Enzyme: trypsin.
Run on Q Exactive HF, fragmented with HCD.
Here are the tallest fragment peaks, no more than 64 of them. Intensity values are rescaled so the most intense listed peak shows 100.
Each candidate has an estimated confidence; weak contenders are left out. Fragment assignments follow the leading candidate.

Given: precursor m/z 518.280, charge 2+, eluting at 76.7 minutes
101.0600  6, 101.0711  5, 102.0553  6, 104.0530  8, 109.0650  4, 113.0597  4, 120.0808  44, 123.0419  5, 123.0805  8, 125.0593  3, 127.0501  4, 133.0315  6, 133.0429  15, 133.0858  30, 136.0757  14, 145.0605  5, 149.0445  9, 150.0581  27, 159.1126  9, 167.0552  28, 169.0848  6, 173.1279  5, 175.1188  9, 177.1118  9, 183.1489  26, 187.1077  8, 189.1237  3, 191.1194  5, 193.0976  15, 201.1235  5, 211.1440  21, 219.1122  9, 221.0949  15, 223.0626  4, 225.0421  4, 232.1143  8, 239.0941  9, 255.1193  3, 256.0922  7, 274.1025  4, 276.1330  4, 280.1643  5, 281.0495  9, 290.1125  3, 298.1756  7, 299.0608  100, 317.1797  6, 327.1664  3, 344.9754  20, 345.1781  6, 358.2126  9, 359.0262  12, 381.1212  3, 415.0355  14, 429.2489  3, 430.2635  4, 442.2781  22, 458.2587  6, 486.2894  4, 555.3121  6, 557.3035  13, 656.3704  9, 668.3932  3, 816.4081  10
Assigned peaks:
  150.0581 y1+
  221.0949 y2+
  201.1235 b2+
  345.1781 b4+
  458.2587 b5+
  555.3121 b6+
  668.3932 b7+
  327.1664 b4-H2O+
  173.1279 a2+
  317.1797 a4+
  430.2635 a5+
  104.0530 M immonium
  120.0808 F immonium
Candidate: ISSGLPIFAM (0.95)
Elemental formula: C48H78N10O13S | Monoisotopic mass: 1034.5471 Da | Share of listed intensity explained: 20% | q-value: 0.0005 | Measured neutral mass: 1034.545 Da | Order taken from the database: I1-S2, S3-G4